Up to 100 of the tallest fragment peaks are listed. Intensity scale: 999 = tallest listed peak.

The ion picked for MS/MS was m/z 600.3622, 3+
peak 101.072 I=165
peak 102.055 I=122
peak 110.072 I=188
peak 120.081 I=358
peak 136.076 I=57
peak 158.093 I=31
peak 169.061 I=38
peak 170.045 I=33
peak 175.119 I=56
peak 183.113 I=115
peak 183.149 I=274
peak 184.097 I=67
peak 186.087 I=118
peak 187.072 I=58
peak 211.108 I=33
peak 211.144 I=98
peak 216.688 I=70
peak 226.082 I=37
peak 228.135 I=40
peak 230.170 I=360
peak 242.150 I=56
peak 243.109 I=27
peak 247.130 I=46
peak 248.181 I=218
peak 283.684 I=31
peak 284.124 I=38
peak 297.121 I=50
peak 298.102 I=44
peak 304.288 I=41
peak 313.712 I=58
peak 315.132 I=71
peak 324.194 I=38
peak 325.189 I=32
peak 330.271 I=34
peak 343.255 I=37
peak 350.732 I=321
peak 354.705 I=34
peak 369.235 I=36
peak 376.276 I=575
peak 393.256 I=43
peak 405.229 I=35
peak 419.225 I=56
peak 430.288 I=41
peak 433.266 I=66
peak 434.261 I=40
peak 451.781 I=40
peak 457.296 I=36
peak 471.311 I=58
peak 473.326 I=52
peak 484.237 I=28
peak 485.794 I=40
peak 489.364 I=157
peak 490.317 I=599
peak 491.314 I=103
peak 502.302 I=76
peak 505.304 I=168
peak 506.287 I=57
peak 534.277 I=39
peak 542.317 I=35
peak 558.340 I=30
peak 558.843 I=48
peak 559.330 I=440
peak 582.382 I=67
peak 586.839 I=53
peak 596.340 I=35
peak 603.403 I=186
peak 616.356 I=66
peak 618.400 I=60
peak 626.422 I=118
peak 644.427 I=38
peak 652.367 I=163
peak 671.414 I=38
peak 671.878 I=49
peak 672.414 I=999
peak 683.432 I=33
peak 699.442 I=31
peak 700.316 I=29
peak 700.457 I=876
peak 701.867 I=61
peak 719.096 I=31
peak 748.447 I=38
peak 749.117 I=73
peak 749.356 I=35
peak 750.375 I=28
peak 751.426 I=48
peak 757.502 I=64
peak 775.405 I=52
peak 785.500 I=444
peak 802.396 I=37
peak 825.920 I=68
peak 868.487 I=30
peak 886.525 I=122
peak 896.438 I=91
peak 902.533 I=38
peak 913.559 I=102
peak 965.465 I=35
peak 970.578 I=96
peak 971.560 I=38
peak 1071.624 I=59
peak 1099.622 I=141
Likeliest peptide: [+229.1629]-SLELIQGEPLNK[+229.1629] (99%)
PTMs: a TMT 6/10/11-plex tag on the N-terminus and a TMT 6/10/11-plex tag on K12 | Monoisotopic mass: 1798.0606 Da | Precursor error: +2.3 ppm | Share of listed intensity explained: 61% | Stretches of unproven order: S1-L2
Annotation:
672.414: b4
700.457: y4
490.317: y2
376.276: y1
785.500: b5
559.330: b3
230.170: intact tag
350.732: y4++
183.149: internal PL-CO
603.403: y3
101.072: immonium Q
1099.622: b8
886.525: y6
102.055: immonium E
186.087: internal QG
913.559: b6
211.144: internal PL
970.578: b7
315.132: internal QGE
757.502: a5
1071.624: a8
187.072: internal GE
242.150: internal IQ
297.121: internal QGE-H2O
430.288: b2
228.135: internal LN
284.124: internal GEP
169.061: internal GE-H2O
683.432: y4-NH3
325.189: internal PLN
158.093: internal QG-CO

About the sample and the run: This one is from Rattus norvegicus. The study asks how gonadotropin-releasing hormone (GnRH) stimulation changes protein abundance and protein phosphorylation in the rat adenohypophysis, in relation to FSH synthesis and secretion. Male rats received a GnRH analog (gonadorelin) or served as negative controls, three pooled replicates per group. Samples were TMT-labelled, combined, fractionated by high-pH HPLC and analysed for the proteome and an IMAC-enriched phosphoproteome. Conditions of this sample: material: adenohypophysis; multiplexed conditions: negative control and GnRH (gonadorelin) treated. Proteins were subjected to digestion with trypsin. Mass spectrometer Q Exactive HF, fragmentation HCD.